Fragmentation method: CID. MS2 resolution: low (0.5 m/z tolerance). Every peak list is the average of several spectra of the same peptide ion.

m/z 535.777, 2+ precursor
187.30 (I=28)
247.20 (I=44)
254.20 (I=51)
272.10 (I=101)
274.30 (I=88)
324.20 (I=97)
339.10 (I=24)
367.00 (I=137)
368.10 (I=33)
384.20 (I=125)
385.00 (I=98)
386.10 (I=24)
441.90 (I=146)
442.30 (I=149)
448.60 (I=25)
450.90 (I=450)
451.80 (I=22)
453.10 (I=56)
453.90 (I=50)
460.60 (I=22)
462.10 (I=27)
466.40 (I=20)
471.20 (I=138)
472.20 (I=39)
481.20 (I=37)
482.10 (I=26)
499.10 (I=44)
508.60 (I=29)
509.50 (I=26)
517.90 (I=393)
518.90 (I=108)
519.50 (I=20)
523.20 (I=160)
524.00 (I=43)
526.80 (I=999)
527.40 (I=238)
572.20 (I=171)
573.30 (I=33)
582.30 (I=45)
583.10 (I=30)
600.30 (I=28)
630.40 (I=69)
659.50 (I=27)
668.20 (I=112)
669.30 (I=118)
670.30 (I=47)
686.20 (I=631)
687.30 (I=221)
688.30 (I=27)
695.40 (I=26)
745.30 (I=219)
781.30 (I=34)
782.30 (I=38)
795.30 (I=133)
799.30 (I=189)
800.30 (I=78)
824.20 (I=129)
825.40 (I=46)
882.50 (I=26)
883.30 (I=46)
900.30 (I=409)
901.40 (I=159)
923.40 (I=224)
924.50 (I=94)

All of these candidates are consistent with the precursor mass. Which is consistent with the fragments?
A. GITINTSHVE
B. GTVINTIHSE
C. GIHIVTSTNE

Answer: A
b and y ions matched: 15 for A, 2 for B and 4 for C.

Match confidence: 0.99
Fragment annotation:
b3-H2O	254.20
b3	272.10
y3	384.20
y8²⁺	450.90
y4-H2O	453.10
y4	471.20
y4 M+1	472.20
b5-H2O	481.20
precursor-H2O²⁺	526.80
y5	572.20
y5 M+1	573.30
b6-H2O	582.30
b6	600.30
y6-H2O	668.20
b7-H2O	669.30
y6	686.20
b7	687.30
b7 M+1	688.30
y7-H2O	781.30
y7-NH3	782.30
y7	799.30
y7 M+1	800.30
b8	824.20
y8-NH3	883.30
y8	900.30
y8 M+1	901.40
b9	923.40
b9 M+1	924.50